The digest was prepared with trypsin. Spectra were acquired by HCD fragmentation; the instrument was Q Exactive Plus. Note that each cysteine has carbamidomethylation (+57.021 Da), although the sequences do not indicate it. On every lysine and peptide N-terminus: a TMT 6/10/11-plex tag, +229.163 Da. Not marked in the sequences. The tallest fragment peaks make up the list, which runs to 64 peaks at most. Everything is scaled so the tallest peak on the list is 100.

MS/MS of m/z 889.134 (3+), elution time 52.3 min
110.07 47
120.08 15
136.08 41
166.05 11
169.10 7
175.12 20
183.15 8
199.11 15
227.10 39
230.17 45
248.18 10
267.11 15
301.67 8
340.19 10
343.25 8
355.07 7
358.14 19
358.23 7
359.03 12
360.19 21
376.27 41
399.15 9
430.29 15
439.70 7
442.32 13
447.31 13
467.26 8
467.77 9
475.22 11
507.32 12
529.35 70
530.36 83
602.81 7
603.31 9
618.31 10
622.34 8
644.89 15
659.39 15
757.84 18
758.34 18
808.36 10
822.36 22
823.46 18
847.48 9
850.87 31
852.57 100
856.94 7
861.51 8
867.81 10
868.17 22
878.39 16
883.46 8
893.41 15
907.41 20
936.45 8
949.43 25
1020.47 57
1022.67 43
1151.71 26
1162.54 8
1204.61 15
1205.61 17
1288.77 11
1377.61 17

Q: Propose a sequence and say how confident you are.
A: QMEMEAAPMEHEGLPAALIVLR
Probability correct: 90%

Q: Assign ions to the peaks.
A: Imm-H 110.07 | y1 175.12 | tag ion 230.17 | int. PME 358.14 | b1 358.23 | b3 618.31 | y12 2+ 644.89 | b11 2+ 757.84 | b11 2+ isotope 758.34 | b12 2+ 822.36 | y15 2+ 823.46 | b13 2+ 850.87 | y8 852.57 | b5 878.39 | precursor-NH3 3+ 883.46 | b14 2+ 907.41 | b6 949.43 | b7 1020.47 | y10 1022.67 | y11 1151.71 | y12 1288.77 | b10 1377.61

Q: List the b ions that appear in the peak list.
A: b1, b3, b5, b6, b7, b10, b11, b12, b13 and b14.

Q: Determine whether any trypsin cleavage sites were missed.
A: No site was missed.

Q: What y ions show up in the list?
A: y1, y8, y10, y11, y12 and y15.

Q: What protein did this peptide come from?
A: PAS domain-containing protein (DQK91_01835, A0A6P1ZLK2), residues 84 to 105.